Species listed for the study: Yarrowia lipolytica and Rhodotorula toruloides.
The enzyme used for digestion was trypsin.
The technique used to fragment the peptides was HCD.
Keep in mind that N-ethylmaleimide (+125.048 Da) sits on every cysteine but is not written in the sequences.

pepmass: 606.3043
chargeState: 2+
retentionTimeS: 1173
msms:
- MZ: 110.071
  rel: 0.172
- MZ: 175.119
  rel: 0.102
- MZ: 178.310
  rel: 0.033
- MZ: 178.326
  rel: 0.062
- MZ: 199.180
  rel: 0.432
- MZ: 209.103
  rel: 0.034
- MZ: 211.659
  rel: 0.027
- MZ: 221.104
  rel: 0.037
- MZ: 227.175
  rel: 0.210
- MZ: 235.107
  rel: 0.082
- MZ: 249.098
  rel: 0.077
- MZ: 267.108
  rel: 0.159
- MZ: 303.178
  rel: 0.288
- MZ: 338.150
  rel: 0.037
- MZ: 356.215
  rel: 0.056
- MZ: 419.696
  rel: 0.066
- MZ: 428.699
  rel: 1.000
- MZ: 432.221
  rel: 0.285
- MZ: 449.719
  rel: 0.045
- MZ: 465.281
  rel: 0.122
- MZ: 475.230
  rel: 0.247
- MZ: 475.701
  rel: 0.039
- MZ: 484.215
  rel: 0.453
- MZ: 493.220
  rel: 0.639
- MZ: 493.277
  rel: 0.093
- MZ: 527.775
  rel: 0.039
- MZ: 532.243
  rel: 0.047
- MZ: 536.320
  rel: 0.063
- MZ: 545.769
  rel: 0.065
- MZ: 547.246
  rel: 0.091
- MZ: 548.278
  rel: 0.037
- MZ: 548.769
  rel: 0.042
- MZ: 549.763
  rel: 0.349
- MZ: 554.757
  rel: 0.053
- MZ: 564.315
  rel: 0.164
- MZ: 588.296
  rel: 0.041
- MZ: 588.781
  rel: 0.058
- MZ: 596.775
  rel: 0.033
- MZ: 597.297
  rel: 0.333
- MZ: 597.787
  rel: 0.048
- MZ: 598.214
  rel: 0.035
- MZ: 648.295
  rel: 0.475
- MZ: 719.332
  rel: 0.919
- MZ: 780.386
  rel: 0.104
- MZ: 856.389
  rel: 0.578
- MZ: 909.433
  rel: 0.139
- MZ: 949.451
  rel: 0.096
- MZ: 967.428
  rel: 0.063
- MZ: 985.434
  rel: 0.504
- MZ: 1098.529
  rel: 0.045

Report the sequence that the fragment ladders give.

Since the precursor at m/z 606.3043 has charge 2+, its neutral mass is 1210.594 Da.

y ladder as read from the C-terminus, with water plus a proton (19.018) as the base:
y1 175.119: +156.101 = R
y2 303.178: +128.059 = Q
y3 432.221: +129.043 = E
y4 547.246: +115.025 = D
y5 648.295: +101.049 = T
y6 719.332: +71.037 = A
y7 856.389: +137.057 = H
y8 985.434: +129.045 = E
y9 1098.529: +113.095 = L/I
Step from the final y ion to the whole peptide (MH+): 113.07 = L/I

For the b series, read from the N-terminus and start from a proton (1.007):
b2 227.175: +226.168 = possibly L/I + L/I
b3 356.215: +129.040 = E
b4 493.277: +137.062 = H
b5 564.315: +71.038 = A
b7 780.386: +216.071 = possibly D + T, or E + S
b8 909.433: +129.047 = E
Difference between MH+ less water and the last b ion: 284.16 = possibly Q + R

Sequence matched: LLEHATDEQR (theoretical mass 1210.594 Da). The ladders do not distinguish L from I.

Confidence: firm
Marked peaks:
110.071  imm H
175.119  y1
199.180  a2
209.103  int HA
227.175  b2
249.098  int EH-18
267.108  int EH
303.178  y2
356.215  b3
419.696  y7-18^2
428.699  y7^2
432.221  y3
465.281  a4
484.215  y8-18^2
493.220  y8^2
493.277  b4
536.320  a5
547.246  y4
549.763  y9^2
564.315  b5
597.297  precursor-18^2
597.787  precursor-17^2
648.295  y5
719.332  y6
780.386  b7
856.389  y7
909.433  b8
967.428  y8-18
985.434  y8
1098.529  y9